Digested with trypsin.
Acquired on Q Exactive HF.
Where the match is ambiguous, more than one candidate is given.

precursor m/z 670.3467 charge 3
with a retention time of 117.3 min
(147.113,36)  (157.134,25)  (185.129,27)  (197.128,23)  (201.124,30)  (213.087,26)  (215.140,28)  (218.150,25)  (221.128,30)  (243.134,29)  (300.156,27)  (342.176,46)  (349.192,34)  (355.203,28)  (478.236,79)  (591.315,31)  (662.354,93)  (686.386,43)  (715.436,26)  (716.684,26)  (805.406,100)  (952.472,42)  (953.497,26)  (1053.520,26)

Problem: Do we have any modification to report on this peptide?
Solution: Yes, the peptide is modified: methylation on E12.

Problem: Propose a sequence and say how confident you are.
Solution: VNQIGTLTETFE[Methyl]AIEMAK
Reliability: 0.90

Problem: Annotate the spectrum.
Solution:
y1 147.113
y2 218.150
y3 349.192
y4 478.236
y5 591.315
y6 662.354
y7 805.406
y8 952.472
y9 1053.520
b3 342.176
y2-NH3 201.124
internal AI-CO 157.134
internal AI 185.129
internal TL-H2O 197.128
internal TL 215.140
internal IE 243.134